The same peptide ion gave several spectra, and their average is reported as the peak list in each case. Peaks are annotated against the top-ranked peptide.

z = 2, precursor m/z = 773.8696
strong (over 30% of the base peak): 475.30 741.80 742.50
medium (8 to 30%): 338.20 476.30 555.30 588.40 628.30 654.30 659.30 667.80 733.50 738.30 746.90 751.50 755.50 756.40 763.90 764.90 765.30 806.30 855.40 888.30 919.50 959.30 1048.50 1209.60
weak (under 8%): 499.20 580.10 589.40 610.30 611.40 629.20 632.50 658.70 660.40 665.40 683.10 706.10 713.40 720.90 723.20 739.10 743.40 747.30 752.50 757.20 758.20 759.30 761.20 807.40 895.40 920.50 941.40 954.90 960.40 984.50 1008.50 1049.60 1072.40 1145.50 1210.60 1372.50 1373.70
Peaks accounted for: 338.20 is y2; 475.30 is y3; 476.30 is y3 13C; 499.20 is b5; 588.40 is y4; 589.40 is y4 13C; 610.30 is b6-H2O; 628.30 is b6; 629.20 is b6 13C; 632.50 is y10++; 659.30 is y5; 660.40 is y5 13C; 683.10 is y11++; 713.40 is a7; 723.20 is b7-H2O; 764.90 is prec-H2O++; 806.30 is y6; 807.40 is y6 13C; 888.30 is b8; 919.50 is y7; 920.50 is y7 13C; 941.40 is b9-H2O; 959.30 is b9; 960.40 is b9 13C; 1048.50 is y8; 1049.60 is y8 13C; 1072.40 is b10; 1209.60 is b11; 1210.60 is b11 13C; 1372.50 is b12; 1373.70 is b12 13C
Plausible peptides:
  Q[Gln->pyro-Glu]ATSQELM[Oxidation]AIHYR (confidence 99%)
Chemical formula: C66H103N19O22S; Bond coverage: 10 of 12; Source protein: Actin-related protein 2/3 complex subunit 2 (arc2, O14241)

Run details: The sample analysed here came from Schizosaccharomyces pombe. The fragmentation method was CID. Fragment tolerance: 0.5 m/z.